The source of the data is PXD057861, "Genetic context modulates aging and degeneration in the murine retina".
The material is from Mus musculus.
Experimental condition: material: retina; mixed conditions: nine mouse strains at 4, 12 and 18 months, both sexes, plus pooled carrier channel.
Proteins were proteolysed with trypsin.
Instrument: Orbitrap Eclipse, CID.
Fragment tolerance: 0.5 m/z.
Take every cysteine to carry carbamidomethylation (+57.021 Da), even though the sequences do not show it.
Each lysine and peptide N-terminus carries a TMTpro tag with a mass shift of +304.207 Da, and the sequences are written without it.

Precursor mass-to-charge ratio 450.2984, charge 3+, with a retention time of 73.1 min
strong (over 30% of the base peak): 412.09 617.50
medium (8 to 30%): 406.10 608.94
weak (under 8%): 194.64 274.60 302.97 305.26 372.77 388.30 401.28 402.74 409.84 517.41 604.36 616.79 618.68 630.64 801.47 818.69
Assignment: LVINGKP, very strong
Modifications: only the fixed ones
Precursor error: -0.1 ppm
Explained intensity: 47%
Bonds covered: 4 of 6
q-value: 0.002
Specificity: one end was not made by the enzyme
Residues the ladder does not order: L1-V2, N4-G5
Peak labels: b5(2+) (401.28); b2 (517.41); b6(2+) (617.50); b3 (630.64); b5 (801.47)